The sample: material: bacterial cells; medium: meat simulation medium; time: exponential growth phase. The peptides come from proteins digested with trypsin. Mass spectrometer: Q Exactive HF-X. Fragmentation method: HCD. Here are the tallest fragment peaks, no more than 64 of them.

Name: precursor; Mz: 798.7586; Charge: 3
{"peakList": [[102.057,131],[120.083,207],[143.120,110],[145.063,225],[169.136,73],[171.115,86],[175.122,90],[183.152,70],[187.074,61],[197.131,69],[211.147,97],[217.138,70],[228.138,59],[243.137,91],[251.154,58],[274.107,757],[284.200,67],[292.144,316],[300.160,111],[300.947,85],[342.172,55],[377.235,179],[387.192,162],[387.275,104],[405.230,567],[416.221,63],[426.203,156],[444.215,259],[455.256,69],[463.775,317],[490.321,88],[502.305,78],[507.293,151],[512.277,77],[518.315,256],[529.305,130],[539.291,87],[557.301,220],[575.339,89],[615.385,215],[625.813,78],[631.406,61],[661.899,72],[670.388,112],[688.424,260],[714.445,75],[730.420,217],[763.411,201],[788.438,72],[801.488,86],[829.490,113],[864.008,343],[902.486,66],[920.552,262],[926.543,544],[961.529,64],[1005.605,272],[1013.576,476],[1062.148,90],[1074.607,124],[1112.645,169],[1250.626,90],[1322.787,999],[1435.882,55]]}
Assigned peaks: y7 763.411 | y11 1250.626 | y11^2+ 625.813 | b2 +AV 171.115 | b3 +G 228.138 | a2 143.120 | imm. E 102.057 | imm. F 120.083
Proposed sequence: AVGLSGYLLGVNPFDQPGVEAYK
Estimated confidence: 60%
Not ruled out: nothing close
Neutral mass: 2393.254 Da
Likely co-fragmented peptide: SGELGILPGHIPLVSPVDIDIVR (3+), giving b2 145.063 | y1 175.122 | b3 274.107 | b4 387.192 | y3 387.275 | b5 444.215 | y4 502.305 | b6 557.301 | b7 670.388 | y6 730.420 | y7 829.490 | y8 926.543 | b10 961.529 | y9 1013.576 | b11 1074.607 | y10 1112.645 | y12 1322.787 | y13 1435.882